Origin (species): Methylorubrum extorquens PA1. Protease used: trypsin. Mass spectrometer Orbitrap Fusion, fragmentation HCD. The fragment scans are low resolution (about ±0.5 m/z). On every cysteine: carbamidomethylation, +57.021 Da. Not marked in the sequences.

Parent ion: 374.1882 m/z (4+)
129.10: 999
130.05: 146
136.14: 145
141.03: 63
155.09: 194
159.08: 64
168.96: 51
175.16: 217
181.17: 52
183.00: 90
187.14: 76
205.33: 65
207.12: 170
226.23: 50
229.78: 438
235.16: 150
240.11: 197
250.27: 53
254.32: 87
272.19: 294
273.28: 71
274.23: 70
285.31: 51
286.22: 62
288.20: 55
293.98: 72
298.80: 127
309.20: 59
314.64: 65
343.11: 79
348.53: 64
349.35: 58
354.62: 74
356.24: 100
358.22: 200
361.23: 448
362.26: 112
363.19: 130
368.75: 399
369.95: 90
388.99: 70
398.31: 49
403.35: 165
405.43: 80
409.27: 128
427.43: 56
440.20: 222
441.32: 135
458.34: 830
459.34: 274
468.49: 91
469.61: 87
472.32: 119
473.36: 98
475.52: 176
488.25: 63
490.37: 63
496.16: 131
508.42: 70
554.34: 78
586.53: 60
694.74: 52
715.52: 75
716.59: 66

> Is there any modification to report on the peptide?
No modification to report.

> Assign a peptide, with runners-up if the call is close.
#1 EAGKEGVEGEVHPR	95%

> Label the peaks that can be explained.
m/z 175.16: y1
m/z 240.11: b3-H2O
m/z 272.19: y2
m/z 358.22: a4
m/z 409.27: y3
m/z 508.42: y4